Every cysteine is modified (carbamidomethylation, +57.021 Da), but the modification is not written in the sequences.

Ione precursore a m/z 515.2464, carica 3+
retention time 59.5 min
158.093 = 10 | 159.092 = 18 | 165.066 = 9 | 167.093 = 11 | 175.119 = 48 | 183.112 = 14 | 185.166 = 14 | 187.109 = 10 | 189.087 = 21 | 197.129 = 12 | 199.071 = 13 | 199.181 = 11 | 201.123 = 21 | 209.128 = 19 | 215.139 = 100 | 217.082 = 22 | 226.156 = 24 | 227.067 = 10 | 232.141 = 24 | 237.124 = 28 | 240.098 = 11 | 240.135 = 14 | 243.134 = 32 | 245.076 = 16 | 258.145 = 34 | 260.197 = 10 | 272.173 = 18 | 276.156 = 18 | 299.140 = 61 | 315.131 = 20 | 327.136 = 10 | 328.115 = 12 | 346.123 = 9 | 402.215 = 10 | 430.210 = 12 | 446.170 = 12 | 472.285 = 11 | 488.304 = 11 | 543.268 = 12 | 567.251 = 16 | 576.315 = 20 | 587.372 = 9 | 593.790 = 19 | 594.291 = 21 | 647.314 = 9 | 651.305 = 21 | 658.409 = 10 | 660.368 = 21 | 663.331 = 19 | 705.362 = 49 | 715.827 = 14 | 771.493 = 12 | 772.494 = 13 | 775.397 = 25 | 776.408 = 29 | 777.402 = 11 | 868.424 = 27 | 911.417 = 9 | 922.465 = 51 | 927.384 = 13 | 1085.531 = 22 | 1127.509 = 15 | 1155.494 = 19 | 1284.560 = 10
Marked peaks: y2 +EK at 276.156; y5 +REV at 660.368; y6 +D at 775.397; y7 +F at 922.465; y8 +Y at 1085.531; y8^2 at 543.268; y9^2 +T at 593.790; y10^2 +D at 651.305; y11^2 +E at 715.827; b2 +LE at 243.134; y2-18 at 258.145; a2 at 215.139; internal-EDT-18 at 328.115; internal-EDT at 346.123; y9^2 isotope at 594.291
Candidate: LEDTYFDREVEK
Confidence: 0.99
Molecular formula: C68H102N16O25
Monoisotopic mass: 1542.7202 Da
Error: -1.8 ppm
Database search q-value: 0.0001
Measured neutral mass: 1542.717 Da
Order not fixed by the main ion series: R8-V10, E11-K12

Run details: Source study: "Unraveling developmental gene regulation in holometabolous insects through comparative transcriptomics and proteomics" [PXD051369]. Sample origin: Bombyx mori. Experimental condition: material: whole animal; time: egg, freshly laid (white); stage: egg. Protein digestion was performed with trypsin. Instrument and fragmentation method: Orbitrap Exploris 480, HCD.